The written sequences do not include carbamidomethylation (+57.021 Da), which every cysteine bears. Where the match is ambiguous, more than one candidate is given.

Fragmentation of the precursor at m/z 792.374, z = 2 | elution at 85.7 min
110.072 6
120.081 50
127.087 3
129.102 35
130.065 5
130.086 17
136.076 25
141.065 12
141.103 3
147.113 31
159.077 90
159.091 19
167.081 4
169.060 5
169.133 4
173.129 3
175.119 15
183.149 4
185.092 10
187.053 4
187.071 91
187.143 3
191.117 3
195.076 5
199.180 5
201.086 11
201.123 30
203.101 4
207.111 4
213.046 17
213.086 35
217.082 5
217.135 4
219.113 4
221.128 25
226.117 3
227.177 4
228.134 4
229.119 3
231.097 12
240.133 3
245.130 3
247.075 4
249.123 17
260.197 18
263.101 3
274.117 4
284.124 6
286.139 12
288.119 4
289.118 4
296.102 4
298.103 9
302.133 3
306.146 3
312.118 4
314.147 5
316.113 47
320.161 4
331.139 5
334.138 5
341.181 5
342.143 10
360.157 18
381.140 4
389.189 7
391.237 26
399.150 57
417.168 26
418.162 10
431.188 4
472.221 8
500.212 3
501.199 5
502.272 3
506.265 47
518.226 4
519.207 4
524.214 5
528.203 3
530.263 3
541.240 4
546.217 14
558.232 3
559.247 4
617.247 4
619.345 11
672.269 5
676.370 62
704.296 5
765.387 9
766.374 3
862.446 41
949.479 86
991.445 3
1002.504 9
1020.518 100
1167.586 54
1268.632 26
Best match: no confident match
Observed mass: 1582.733 Da

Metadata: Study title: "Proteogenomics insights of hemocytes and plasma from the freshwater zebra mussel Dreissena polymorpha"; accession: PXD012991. The sample originates from Dreissena polymorpha. Proteolysis was carried out with trypsin. Which instrument? Q Exactive.